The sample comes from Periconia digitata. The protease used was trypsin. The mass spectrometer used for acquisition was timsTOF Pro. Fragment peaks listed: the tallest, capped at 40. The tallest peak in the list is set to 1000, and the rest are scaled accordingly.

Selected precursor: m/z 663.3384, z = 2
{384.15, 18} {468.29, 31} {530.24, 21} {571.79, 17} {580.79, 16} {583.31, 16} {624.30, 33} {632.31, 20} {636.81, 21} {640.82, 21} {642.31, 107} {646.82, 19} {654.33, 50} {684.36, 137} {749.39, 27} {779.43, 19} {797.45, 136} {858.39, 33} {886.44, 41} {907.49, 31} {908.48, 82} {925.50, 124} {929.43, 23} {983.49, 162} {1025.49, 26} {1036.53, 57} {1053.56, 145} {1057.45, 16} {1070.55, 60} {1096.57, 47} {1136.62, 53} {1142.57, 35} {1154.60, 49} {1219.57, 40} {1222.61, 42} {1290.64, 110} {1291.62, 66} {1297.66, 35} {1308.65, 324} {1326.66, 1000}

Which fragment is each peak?
ion	m/z
b4-17	384.15
y4	468.29
y5	583.31
b6-18	624.30
b6	642.31
parent-18^2	654.33
y6	684.36
y7-18	779.43
y7	797.45
b8	858.39
y8-18	907.49
y8-17	908.48
y8	925.50
b9	929.43
b10-17	1025.49
y9-17	1036.53
y9	1053.56
y10-18	1136.62
y10	1154.60

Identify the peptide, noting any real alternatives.
NGTQQLTDALHK
Est. probability: 99%